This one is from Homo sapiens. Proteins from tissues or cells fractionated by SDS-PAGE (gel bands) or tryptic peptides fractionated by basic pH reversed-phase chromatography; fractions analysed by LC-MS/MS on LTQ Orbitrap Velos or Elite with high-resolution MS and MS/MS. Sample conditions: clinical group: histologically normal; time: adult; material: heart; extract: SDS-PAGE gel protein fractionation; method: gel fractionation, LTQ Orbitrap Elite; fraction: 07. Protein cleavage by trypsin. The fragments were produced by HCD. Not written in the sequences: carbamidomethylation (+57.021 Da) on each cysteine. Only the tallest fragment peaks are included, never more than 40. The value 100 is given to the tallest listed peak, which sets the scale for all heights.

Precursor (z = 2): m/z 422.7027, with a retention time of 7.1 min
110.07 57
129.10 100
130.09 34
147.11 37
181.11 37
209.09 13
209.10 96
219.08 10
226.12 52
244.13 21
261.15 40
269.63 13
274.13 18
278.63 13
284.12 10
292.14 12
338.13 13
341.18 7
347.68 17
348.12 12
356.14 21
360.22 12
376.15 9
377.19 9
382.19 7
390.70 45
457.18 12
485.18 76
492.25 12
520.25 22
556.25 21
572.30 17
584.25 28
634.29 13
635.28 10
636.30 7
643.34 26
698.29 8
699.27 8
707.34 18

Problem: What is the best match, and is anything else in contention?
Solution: HAM[+15.9949]EVNK
Estimated confidence: high, 99%

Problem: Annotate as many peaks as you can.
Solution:
| m/z | ion |
|---|---|
| 110.07 | H immonium |
| 129.10 | y1-H2O |
| 130.09 | y1-NH3 |
| 147.11 | y1 |
| 181.11 | a2 |
| 209.10 | b2 |
| 219.08 | internal AM[+15.9949] |
| 244.13 | y2-NH3 |
| 261.15 | y2 |
| 292.14 | b3-CH4SO |
| 338.13 | b3-H2O |
| 348.12 | internal AM[+15.9949]E |
| 356.14 | b3 |
| 360.22 | y3 |
| 376.15 | internal M[+15.9949]EV |
| 390.70 | precursor-CH4SO²⁺ |
| 457.18 | a4 |
| 485.18 | b4 |
| 520.25 | b5-CH4SO |
| 556.25 | a5 |
| 572.30 | y5-CH4SO |
| 584.25 | b5 |
| 634.29 | b6-CH4SO |
| 636.30 | y5 |
| 643.34 | y6-CH4SO |
| 698.29 | b6 |
| 707.34 | y6 |

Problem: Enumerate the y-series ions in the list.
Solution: y1, y2, y3, y5 and y6.

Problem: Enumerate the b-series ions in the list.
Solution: b2, b3, b4, b5 and b6.

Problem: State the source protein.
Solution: Nebulette (NEBL, O76041), residues 150 to 156.